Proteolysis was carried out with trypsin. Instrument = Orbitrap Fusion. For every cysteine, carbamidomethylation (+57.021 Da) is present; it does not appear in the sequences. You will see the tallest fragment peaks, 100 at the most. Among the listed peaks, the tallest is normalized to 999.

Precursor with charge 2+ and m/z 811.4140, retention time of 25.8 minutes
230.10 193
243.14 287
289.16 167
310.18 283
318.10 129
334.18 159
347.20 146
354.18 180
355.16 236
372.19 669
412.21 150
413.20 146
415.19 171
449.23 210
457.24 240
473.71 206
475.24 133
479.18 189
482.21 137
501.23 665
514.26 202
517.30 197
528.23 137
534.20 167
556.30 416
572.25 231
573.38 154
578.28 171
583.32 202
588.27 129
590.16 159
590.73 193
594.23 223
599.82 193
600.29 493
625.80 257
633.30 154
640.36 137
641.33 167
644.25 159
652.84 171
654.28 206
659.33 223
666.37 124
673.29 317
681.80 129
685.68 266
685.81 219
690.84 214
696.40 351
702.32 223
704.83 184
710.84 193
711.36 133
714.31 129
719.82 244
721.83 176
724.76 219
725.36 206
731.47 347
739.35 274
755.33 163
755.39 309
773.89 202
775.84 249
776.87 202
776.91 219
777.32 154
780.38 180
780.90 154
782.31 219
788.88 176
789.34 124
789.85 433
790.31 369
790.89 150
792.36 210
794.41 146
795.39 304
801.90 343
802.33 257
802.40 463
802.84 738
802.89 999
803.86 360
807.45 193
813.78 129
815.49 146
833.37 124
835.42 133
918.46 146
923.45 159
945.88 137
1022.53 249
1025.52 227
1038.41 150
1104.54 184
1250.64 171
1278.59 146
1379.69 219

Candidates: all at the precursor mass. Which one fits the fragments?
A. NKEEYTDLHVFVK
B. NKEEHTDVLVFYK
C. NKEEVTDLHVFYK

NKEEVTDLHVFYK (C). Matches (b and y ions) = 5 for A, 8 for B and 10 for C.

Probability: 0.99
Assignments:
243.14	b2+
310.18	y2+
354.18	b3-H2O+
355.16	b3-NH3+
372.19	b3+
457.24	y3+
501.23	b4+
556.30	y4+
600.29	b5+
802.40	prec-H2O++
802.89	prec-NH3++
1022.53	y8+
1250.64	y10+
1379.69	y11+